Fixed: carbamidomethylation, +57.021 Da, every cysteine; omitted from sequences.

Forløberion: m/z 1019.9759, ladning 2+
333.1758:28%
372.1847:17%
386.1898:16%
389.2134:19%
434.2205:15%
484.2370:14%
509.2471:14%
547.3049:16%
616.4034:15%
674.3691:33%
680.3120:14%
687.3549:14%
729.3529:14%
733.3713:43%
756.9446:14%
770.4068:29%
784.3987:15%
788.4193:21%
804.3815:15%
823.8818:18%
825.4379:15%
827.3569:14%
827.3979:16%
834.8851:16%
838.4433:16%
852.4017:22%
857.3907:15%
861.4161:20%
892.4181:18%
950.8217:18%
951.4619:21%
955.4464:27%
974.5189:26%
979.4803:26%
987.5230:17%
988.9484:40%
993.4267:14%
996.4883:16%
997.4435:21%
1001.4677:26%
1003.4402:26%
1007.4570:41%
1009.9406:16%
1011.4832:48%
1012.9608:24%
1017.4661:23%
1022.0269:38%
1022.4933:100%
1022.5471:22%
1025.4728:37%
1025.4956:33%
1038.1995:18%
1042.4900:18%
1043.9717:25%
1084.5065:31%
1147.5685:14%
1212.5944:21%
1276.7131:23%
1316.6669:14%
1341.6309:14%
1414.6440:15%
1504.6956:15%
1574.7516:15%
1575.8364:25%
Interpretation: GSFGSVYEGISGDGDFFAVK
Reliability: 90%
Could also be: none
Mods: none; Chemical formula: C93H131N21O31; Theoretical neutral mass: 2037.9320 Da; Matched intensity: 15%; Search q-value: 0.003; Observed mass: 2037.937 Da; Residues the ladder does not order: G1-V6, G9-I10, G12-K20
Peaks accounted for: 955.4464: y9 | 1042.4900: y10 | 1212.5944: y12 | 1341.6309: y13 | 1504.6956: y14 | 827.3569: b8 | 997.4435: b10 | 1084.5065: b11 | 1025.4728: y10-NH3 | 680.3120: b7-H2O

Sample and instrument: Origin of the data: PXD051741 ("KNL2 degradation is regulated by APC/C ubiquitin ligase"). Derived from Arabidopsis thaliana. Conditions of this sample: extract: IgG bead affinity purification, in-gel tryptic digest. Proteins were proteolysed with trypsin. For these measurements the instrument was maXis.